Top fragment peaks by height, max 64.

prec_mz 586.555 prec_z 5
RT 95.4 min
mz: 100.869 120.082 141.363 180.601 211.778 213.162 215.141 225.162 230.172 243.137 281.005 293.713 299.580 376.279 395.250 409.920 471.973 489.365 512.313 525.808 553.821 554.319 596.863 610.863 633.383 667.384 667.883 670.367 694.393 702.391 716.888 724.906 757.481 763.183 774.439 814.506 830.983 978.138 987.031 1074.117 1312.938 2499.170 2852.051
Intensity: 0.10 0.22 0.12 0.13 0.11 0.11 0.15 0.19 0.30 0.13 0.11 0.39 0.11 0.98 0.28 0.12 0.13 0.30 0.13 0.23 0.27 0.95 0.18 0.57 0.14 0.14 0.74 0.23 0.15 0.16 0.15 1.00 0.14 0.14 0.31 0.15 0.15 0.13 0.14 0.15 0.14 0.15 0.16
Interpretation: [+229.1629]-K[+229.1629]SDFNGLNNVLVIELGGNPLK[+229.1629], 99%
Modified residues: a TMT 6/10/11-plex tag on the N-terminus, a TMT 6/10/11-plex tag on K1 and a TMT 6/10/11-plex tag on K21; Share of listed intensity explained: 66%; From protein: Decorin (Dcn, P28654); Observed mass: 2927.739 Da; Order not shown by the fragments: K1-D3, F4-N5, V12-L15, G17-N18
Peak identities: 724.906 [b(9)^2+], 376.279 [y(1)], 554.319 [b(6)^2+], 667.883 [b(8)^2+], 610.863 [b(7)^2+], 293.713 [y(3)^2+], 774.439 [b(10)^2+], 489.365 [y(2)], 230.172 [cleaved tag], 395.250 [b(3)^2+], 525.808 [b(5)^2+], 120.082 [immonium F], 215.141 [internal IE-28], 830.983 [b(11)^2+], 814.506 [y(6)], 757.481 [y(5)], 243.137 [internal IE], 213.162 [internal VL]

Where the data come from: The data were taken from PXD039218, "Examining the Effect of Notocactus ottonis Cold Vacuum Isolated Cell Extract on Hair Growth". Experimental condition: organism: Mus musculus; material: skin; treatment: vehicle (propylene glycol, ethanol, water); time: 1 week; fraction: 4. Protease used: trypsin. Instrument = Q Exactive; fragmentation = HCD.